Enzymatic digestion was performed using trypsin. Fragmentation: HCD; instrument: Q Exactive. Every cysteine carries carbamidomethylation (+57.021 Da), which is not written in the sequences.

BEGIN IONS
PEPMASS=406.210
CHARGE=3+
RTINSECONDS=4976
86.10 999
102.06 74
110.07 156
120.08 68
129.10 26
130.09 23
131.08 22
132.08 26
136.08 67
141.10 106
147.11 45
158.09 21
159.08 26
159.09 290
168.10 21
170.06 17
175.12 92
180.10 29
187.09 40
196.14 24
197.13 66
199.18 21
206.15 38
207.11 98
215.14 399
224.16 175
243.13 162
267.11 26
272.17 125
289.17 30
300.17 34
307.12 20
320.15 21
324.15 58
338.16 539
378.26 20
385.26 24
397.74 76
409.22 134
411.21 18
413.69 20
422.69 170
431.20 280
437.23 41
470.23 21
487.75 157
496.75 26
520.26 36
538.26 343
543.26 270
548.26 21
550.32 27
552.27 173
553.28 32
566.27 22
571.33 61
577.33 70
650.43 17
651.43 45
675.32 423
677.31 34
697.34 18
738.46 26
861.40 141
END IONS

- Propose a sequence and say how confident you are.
  LELWHEAYR, probability 99%

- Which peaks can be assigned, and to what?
  86.10 (imm L/I) | 102.06 (imm E) | 110.07 (imm H) | 136.08 (imm Y) | 158.09 (y1-NH3) | 159.09 (imm W) | 175.12 (y1) | 215.14 (a2) | 243.13 (b2) | 267.11 (int HE) | 272.17 (int LW-CO) | 300.17 (int LW) | 324.15 (int WH) | 338.16 (y5²⁺) | 409.22 (y3) | 422.69 (y6-NH3²⁺) | 431.20 (y6²⁺) | 437.23 (int LWH) | 487.75 (y7²⁺) | 538.26 (y4) | 543.26 (y8-H2O²⁺) | 552.27 (y8²⁺) | 566.27 (int ELWH) | 675.32 (y5) | 861.40 (y6)

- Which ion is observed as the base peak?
  The peak at m/z 86.10 is imm L/I: the immonium ion of leucine or isoleucine.